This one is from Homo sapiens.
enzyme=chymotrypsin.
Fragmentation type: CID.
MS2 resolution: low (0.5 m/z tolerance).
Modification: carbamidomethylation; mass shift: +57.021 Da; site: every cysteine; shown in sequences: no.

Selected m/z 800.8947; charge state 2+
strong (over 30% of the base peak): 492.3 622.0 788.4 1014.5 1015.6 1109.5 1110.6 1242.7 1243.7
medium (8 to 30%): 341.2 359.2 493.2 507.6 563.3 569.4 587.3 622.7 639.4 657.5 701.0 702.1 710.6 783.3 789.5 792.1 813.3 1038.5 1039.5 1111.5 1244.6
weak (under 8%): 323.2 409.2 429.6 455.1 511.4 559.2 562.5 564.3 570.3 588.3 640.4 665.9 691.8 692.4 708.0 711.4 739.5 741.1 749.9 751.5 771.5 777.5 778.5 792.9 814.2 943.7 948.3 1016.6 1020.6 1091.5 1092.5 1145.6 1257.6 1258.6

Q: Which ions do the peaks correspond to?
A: b4-H2O = 341.2, b4 = 359.2, y4 = 492.3, y4 isotope = 493.2, y9++ = 507.6, a6 = 559.2, y5 = 563.3, y5 isotope = 564.3, b6-H2O = 569.4, b6-H2O isotope = 570.3, b6 = 587.3, b6 isotope = 588.3, y11++ = 622.0, y12++ = 657.5, y13++ = 701.0, b14++ = 710.6, y14++ = 751.5, y7-NH3 = 771.5, y7 = 788.4, y7 isotope = 789.5, p-H2O++ = 792.1, b8 = 813.3, b8 isotope = 814.2, y9 = 1014.5, y9 isotope = 1015.6, b10-H2O = 1020.6, b10 = 1038.5, b10 isotope = 1039.5, b11-H2O = 1091.5, b11-NH3 = 1092.5, b11 = 1109.5, b11 isotope = 1110.6, y10 = 1145.6, y11 = 1242.7, y11 isotope = 1243.7

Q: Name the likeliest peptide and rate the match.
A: VTSAPMPEPQAPGRY (almost certain, 99%)

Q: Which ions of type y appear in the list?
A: y4, y5, y7, y9, y10, y11, y12, y13 and y14.

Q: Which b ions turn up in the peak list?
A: b4, b6, b8, b10, b11 and b14.